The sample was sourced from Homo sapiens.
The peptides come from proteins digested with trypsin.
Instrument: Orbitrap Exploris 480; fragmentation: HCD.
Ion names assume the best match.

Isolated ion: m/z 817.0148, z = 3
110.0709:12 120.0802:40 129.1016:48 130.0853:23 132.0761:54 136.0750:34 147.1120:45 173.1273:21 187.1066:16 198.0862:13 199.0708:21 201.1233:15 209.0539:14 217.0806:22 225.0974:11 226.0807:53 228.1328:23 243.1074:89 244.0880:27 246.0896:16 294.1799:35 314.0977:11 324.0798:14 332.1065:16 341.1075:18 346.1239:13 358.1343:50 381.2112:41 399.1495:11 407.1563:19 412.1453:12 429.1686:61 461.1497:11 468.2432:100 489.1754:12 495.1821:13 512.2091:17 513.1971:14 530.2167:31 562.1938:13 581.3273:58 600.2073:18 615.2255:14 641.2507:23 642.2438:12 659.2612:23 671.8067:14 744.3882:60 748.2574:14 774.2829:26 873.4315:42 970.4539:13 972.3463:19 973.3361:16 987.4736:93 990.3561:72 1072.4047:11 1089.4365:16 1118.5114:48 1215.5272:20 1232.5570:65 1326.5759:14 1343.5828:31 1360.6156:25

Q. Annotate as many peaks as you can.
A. y(1) +K 147.11 | y(2) +F 294.18 | y(3) +S 381.21 | y(4) +S 468.24 | y(5) +L 581.33 | y(6) +Y 744.39 | y(7) +E 873.43 | y(8) +N 987.47 | y(9) +M 1118.51 | y(10) +N 1232.56 | y(11) +Q 1360.62 | b(2) +NQ 243.11 | b(3) +D 358.13 | b(4) +A 429.17 | b(5) +T 530.22 | b(6) +E 659.26 | b(7) +D 774.28 | b(9) +TD 990.36 | b(10) +V 1089.44 | y(1)-18 129.10 | y(1)-17 130.09 | y(8)-17 970.45 | y(10)-17 1215.53 | y(11)-17 1343.58 | y(11)-18^2 671.81 | b(2)-18 225.10 | b(2)-17 226.08 | b(3)-17 341.11 | b(4)-17 412.15 | b(5)-18 512.21 | b(5)-17 513.20 | b(6)-18 641.25 | b(9)-18 972.35 | b(9)-17 973.34 | b(10)-17 1072.40 | internal LS-28 173.13 | internal DT-18 199.07 | internal LS 201.12 | internal DT 217.08 | internal VQ 228.13 | internal NM 246.09 | internal DTD-18 314.10 | internal DTD 332.11 | internal TED 346.12 | internal NEY 407.16 | internal EDTD 461.15 | internal NMNE 489.18 | Imm-F 120.08 | Imm-Y 136.08

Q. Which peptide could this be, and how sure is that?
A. NQDATEDTDVQNMNEYLSSFK
Posterior probability: 99%

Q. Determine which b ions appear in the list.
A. b2, b3, b4, b5, b6, b7, b9 and b10.